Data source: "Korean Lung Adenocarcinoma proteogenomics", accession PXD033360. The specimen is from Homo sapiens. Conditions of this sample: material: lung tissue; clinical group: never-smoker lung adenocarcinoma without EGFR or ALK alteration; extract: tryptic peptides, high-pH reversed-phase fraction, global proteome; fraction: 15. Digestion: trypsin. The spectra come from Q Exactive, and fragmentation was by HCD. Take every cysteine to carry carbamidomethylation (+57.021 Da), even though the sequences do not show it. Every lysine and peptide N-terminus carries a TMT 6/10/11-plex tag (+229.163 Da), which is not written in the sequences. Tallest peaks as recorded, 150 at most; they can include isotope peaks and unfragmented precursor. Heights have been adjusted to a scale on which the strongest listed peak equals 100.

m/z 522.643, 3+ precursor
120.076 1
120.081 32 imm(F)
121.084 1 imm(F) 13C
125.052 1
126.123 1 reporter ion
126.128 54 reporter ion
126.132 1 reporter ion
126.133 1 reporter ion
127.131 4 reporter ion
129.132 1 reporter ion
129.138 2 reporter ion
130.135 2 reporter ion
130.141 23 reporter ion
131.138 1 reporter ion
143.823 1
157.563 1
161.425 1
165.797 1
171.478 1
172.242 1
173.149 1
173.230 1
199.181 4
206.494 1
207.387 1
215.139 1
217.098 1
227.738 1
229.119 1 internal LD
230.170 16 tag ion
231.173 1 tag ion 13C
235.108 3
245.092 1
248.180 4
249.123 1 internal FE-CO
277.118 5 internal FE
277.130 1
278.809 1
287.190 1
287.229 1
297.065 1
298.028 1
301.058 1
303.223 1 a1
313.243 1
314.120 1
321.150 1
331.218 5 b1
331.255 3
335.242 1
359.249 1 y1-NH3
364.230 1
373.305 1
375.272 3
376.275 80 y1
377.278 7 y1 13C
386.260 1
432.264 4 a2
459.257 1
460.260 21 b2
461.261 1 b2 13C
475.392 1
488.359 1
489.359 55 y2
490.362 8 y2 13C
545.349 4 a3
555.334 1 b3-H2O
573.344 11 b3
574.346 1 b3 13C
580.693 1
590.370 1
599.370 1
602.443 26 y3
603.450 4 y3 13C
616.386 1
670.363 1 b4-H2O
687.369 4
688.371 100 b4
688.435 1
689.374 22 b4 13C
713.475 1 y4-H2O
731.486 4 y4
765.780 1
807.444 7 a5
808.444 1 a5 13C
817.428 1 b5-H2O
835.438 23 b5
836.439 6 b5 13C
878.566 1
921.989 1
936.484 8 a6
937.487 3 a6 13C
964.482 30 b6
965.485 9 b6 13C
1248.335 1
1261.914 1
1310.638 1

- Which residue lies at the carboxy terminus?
  K, lysine.

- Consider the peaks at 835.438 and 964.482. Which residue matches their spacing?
  The step is 129.044; glutamate (E) has residue mass 129.043 and matches it.

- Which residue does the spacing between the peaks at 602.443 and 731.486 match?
  The gap amounts to 129.043; the matching residue is glutamate (E) at residue mass 129.043.

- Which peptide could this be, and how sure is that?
  TELDFELIK, 0.99

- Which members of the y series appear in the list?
  y1, y2, y3 and y4.